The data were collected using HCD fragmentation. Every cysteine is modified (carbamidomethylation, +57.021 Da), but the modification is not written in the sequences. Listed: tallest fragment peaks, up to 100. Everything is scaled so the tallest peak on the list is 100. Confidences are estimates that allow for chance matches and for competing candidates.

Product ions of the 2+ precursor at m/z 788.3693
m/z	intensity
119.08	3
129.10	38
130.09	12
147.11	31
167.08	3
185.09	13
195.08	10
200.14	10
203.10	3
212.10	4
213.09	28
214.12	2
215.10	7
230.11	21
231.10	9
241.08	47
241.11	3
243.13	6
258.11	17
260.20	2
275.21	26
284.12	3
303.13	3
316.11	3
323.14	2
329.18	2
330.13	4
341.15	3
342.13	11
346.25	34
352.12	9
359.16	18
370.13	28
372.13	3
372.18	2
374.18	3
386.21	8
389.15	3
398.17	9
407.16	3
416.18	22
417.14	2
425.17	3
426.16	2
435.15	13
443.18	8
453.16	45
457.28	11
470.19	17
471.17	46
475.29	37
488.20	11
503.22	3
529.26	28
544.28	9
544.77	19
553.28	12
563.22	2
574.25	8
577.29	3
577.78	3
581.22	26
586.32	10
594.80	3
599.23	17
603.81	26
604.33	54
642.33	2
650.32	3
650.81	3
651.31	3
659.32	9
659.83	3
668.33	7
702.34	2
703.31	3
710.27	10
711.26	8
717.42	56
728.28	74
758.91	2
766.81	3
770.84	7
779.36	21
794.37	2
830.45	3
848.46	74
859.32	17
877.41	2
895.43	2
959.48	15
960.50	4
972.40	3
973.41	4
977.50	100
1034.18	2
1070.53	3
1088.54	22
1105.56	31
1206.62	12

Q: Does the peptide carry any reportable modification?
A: Yes, specifically cyclisation to pyroglutamate on the N-terminus.

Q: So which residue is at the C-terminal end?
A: K (lysine).

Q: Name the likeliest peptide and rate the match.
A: [Gln->pyro-Glu]-QEETQEMLEEAKK (confidence 0.99)

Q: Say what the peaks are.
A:
| m/z | ion |
|---|---|
| 977.50 | y8 |
| 848.46 | y7 |
| 728.28 | b6 |
| 717.42 | y6 |
| 604.33 | y5 |
| 241.08 | b2 |
| 471.17 | b4 |
| 453.16 | b4-H2O |
| 129.10 | y1-H2O |
| 475.29 | y4 |
| 346.25 | y3 |
| 147.11 | y1 |
| 1105.56 | y9 |
| 213.09 | a2 |
| 370.13 | b3 |
| 275.21 | y2 |
| 603.81 | y10++ |
| 581.22 | b5-H2O |
| 1088.54 | y9-NH3 |
| 230.11 | int TQ |
| 779.36 | parent-H2O++ |
| 544.77 | y9-NH3++ |
| 359.16 | int ETQ |
| 859.32 | b7 |
| 258.11 | int QE |
| 599.23 | b5 |
| 959.48 | y8-H2O |
| 130.09 | y1-NH3 |
| 553.28 | y9++ |
| 342.13 | a3 |
| 488.20 | int EETQ |
| 457.28 | y4-H2O |
| 200.14 | int AK |
| 586.32 | y5-H2O |
| 710.27 | b6-H2O |
| 231.10 | int ET |
| 544.28 | y9-H2O++ |
| 352.12 | b3-H2O |
| 659.32 | y11-H2O++ |
| 711.26 | b6-NH3 |
| 443.18 | a4 |
| 668.33 | y11++ |
| 243.13 | int LE |
| 212.10 | int TQ-H2O |
| 330.13 | int EEA |
| 203.10 | int ET-CO |
| 972.40 | b8 |
| 389.15 | int QEM |
| 594.80 | y10-H2O++ |
| 830.45 | y7-H2O |
| 374.18 | int EML |
| 341.15 | int ETQ-H2O |
| 372.18 | int LEE |
| 329.18 | int EAK |